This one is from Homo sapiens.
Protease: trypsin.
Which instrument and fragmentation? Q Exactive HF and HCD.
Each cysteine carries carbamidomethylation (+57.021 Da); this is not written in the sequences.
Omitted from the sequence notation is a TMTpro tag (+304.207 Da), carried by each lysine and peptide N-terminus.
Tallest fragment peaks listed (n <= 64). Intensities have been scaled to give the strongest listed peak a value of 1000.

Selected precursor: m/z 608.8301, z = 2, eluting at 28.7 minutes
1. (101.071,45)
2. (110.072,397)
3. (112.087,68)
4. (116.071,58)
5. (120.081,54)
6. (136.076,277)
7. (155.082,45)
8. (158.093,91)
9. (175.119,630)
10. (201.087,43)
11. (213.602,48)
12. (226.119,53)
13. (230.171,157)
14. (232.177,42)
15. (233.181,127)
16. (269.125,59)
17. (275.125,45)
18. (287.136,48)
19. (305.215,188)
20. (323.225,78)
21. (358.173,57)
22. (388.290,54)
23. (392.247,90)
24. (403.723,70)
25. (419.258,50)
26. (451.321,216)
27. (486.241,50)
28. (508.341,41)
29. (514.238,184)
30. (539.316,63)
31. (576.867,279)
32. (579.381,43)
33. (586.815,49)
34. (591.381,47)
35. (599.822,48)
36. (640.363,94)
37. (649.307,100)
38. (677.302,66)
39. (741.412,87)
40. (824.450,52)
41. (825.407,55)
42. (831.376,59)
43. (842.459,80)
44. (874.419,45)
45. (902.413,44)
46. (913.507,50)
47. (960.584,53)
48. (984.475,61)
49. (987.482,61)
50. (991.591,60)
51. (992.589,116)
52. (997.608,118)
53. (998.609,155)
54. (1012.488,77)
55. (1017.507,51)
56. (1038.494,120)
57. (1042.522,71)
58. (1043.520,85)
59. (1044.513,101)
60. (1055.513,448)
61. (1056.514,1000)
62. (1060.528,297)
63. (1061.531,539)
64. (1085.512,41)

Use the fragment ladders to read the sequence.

The 2+ precursor at m/z 608.8301 corresponds to a neutral mass of 1215.646 Da.

Start at 1.007 (a proton) and follow the b series from the N-terminus:
b1 392.247: +391.240 = S with the terminal +304.21
b2 539.316: +147.069 = F
b3 640.363: +101.047 = T
b4 741.412: +101.049 = T
b5 842.459: +101.047 = T
MH+ minus water minus the last b ion: 356.18 = residues not identified by this step

Together the steps give SFTTT{356.18}, with each open stretch written as its mass.

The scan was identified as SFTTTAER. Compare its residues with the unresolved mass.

356.18: AER, 356.181 by calculation
Whole peptide: calculated 1215.642 Da, measured 1215.646.

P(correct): 0.99
Interpreted peaks: 112.087 [imm. R-NH3], 120.081 [imm. F], 158.093 [y1-NH3], 175.119 [y1], 287.136 [y2-NH3], 305.215 [intact tag], 358.173 [y3-NH3], 392.247 [b1], 539.316 [b2], 599.822 [prec-H2O^2+], 640.363 [b3], 741.412 [b4], 824.450 [b5-H2O], 825.407 [y7], 842.459 [b5]